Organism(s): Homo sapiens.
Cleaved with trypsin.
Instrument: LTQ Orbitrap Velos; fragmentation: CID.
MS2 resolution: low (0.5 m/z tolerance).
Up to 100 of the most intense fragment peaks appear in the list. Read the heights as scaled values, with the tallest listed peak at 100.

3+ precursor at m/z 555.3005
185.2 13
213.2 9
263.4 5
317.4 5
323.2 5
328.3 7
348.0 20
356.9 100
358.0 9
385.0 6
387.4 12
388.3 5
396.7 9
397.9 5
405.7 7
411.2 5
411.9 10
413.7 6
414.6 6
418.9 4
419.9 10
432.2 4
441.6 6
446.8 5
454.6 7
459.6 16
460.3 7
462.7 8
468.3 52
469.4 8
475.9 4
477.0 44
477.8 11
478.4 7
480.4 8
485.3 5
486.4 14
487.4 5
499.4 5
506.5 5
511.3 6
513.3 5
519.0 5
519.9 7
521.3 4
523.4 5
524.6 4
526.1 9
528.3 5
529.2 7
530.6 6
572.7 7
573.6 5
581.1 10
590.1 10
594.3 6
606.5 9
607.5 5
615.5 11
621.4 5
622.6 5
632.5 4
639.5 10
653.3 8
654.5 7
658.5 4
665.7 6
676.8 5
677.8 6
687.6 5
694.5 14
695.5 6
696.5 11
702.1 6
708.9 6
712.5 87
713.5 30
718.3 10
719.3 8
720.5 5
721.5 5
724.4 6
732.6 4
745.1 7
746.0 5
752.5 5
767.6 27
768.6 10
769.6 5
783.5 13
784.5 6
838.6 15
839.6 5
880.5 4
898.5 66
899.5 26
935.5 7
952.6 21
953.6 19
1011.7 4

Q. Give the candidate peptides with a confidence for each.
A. SLMHLANANPEVLVR (prob. 99%)

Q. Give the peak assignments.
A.
m/z 356.9: y6++
m/z 387.4: y3+
m/z 419.9: b8++
m/z 477.0: b9++
m/z 486.4: y4+
m/z 487.4: y4+ isotope
m/z 581.1: b11-H2O++
m/z 615.5: y5+
m/z 639.5: b12++
m/z 694.5: y6-H2O+
m/z 712.5: y6+
m/z 713.5: y6+ isotope
m/z 767.6: b7+
m/z 768.6: b7+ isotope
m/z 838.6: b8+
m/z 839.6: b8+ isotope
m/z 952.6: b9+
m/z 1011.7: y9+

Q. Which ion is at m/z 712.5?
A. That peak, m/z 712.5, is y6+: the last 6 residues (PEVLVR), charge 1+.

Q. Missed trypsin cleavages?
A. Missed cleavages: none.

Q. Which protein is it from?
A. Helicase POLQ-like (HELQ, Q8TDG4), residues 1034 to 1048.

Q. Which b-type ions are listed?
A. b7, b8, b9 and b12.